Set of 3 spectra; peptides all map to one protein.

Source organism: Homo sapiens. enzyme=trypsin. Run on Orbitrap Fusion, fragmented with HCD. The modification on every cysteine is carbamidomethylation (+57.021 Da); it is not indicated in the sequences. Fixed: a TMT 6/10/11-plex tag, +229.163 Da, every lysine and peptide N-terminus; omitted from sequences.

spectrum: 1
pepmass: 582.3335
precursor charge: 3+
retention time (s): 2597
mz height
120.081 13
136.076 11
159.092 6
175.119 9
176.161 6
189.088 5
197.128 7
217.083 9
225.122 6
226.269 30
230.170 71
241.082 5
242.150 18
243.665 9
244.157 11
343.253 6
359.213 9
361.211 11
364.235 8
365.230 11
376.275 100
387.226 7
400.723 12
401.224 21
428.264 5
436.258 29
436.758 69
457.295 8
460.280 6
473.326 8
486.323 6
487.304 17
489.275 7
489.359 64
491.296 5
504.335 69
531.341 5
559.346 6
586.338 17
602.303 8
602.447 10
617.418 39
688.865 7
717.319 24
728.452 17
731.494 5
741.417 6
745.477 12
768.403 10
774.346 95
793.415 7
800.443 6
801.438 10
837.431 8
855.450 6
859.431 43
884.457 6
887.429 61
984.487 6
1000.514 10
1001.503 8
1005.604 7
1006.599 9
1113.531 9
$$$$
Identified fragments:
* 230.170 = intact tag
* 242.150 = internal-LQ
* 244.157 = y2-NH3^2+
* 359.213 = b1
* 376.275 = y1
* 486.323 = y6^2+
* 487.304 = y2-NH3
* 504.335 = y2
* 602.303 = b3
* 617.418 = y3
* 717.319 = b4
* 728.452 = y4-NH3
* 745.477 = y4
* 774.346 = b5
* 859.431 = a6
* 887.429 = b6
* 1000.514 = b7
Proposed peptide: EQDDGILQIQK 99%

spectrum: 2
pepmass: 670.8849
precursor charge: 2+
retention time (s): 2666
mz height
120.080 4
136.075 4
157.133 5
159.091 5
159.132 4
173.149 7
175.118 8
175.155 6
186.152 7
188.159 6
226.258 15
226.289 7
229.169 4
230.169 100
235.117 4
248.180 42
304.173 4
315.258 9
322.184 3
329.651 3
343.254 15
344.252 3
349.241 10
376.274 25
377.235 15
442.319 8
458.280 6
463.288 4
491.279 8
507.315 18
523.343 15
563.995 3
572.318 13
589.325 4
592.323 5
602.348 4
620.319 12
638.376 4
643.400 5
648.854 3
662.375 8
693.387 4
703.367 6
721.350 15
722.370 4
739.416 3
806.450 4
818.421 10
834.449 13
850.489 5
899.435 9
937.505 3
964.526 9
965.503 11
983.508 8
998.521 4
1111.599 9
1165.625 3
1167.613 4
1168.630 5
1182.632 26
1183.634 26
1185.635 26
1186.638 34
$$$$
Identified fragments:
* 120.080 = F immonium
* 230.169 = intact tag
* 315.258 = a1
* 343.254 = b1
* 376.274 = y1
* 442.319 = b2
* 523.343 = y2
* 602.348 = b3
* 638.376 = y3
* 662.375 = precursor-NH3^2+
* 739.416 = y4
* 818.421 = b5
* 899.435 = y5
* 937.505 = a6
* 965.503 = b6
* 998.521 = y6
Proposed peptide: LVCTDFK 90%

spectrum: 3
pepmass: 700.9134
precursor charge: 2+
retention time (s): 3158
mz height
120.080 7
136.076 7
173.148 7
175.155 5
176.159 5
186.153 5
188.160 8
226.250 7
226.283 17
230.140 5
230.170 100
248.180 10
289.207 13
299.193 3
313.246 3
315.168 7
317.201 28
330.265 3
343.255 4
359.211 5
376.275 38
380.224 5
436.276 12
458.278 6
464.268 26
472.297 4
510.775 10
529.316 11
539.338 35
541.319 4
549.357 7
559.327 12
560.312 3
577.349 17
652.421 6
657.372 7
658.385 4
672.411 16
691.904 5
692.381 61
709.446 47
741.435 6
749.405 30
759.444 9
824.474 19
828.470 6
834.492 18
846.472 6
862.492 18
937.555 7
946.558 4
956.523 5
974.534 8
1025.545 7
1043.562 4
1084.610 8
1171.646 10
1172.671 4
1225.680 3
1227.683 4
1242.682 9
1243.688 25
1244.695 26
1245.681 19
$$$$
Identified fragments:
* 120.080 = F immonium
* 136.076 = Y immonium
* 230.170 = intact tag
* 289.207 = a1
* 317.201 = b1
* 376.275 = y1
* 436.276 = a2
* 464.268 = b2
* 539.338 = y2
* 549.357 = a3
* 577.349 = b3
* 652.421 = y3
* 691.904 = precursor-H2O^2+
* 692.381 = b4
* 709.446 = y4
* 749.405 = b5
* 824.474 = y5
* 834.492 = a6
* 862.492 = b6
* 937.555 = y6
* 1025.545 = b7
* 1084.610 = y7
Proposed peptide: SFLDGIYK 99%

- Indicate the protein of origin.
  Myotubularin-related protein 12 (MTMR12, Q9C0I1).

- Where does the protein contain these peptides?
  LVCTDFK (75-81), EQDDGILQIQK (284-294), SFLDGIYK (295-302).

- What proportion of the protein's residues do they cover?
  covered=26; length=747 residues; coverage=3%